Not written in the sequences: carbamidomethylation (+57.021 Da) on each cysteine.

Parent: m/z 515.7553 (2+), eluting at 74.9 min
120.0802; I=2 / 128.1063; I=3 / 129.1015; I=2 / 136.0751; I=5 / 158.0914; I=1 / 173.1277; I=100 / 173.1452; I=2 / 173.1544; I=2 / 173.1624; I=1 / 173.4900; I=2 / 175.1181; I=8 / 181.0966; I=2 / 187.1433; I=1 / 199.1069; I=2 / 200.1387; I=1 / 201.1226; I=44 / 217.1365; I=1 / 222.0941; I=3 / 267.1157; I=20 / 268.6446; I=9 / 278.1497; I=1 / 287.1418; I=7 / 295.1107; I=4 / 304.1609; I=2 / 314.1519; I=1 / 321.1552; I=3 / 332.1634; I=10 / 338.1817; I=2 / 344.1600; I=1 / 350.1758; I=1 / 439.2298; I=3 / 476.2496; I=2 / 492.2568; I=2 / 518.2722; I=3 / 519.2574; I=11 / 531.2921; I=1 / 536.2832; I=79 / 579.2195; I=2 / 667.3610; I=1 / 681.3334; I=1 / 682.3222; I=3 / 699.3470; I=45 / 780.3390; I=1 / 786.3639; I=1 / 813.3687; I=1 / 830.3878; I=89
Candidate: SIMYPTYR
Reliability: 99%
Close rivals: none
Mods: none | Formula: C47H71N11O13S | Error: +0.7 ppm | Share of listed intensity explained: 92% | Cleavages seen: 6 of 7 | Observed mass: 1029.496 Da
Peaks accounted for: 136.0751 is Imm-Y; 158.0914 is y1-NH3; 173.1277 is a2; 175.1181 is y1; 181.0966 is int. PT-H2O; 199.1069 is int. PT; 201.1226 is b2; 267.1157 is int. MY-CO; 268.6446 is y4²⁺; 295.1107 is int. MY; 314.1519 is b3-H2O; 321.1552 is y2-NH3; 332.1634 is b3; 338.1817 is y2; 350.1758 is y5²⁺; 439.2298 is y3; 518.2722 is y4-H2O; 519.2574 is y4-NH3; 536.2832 is y4; 681.3334 is y5-H2O; 682.3222 is y5-NH3; 699.3470 is y5; 813.3687 is y6-NH3; 830.3878 is y6

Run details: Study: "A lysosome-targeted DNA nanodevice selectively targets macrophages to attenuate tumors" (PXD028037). Taxon: Mus musculus. Digested with trypsin. Data were collected with HCD fragmentation on Orbitrap Fusion Lumos.